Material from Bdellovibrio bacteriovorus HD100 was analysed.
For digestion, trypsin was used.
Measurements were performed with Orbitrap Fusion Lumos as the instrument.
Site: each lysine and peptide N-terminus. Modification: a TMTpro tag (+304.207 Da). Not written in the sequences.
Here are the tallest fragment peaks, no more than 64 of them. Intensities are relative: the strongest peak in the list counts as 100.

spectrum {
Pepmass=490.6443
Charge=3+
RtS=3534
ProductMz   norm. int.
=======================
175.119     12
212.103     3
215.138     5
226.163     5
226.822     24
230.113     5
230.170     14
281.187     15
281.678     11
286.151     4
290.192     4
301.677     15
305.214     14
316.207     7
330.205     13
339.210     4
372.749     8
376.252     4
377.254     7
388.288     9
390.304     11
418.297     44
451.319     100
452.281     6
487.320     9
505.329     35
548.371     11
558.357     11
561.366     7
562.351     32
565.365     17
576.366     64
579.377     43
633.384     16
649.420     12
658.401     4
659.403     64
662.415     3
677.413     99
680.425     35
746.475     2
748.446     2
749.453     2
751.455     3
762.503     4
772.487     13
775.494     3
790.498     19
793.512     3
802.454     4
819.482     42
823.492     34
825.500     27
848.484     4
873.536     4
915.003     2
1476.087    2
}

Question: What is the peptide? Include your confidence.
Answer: ISATLTQK, probability 0.99

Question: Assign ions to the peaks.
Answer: {"451.319": "y1", "226.163": "y1++", "579.377": "y2", "290.192": "y2++", "680.425": "y3", "793.512": "y4", "418.297": "b1", "505.329": "b2", "576.366": "b3", "677.413": "b4", "790.498": "b5", "561.366": "y2-H2O", "562.351": "y2-NH3", "281.678": "y2-NH3++", "662.415": "y3-H2O", "775.494": "y4-H2O", "487.320": "b2-H2O", "558.357": "b3-H2O", "659.403": "b4-H2O", "772.487": "b5-H2O", "873.536": "b6-H2O", "390.304": "a1", "548.371": "a3", "649.420": "a4", "762.503": "a5", "212.103": "TQ-H2O internal", "215.138": "TL internal", "230.113": "TQ internal", "305.214": "whole tag"}

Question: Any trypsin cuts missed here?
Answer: No, none.

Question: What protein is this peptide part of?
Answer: Uncharacterized protein (Bd3742, Q6MH21), residues 171 to 178.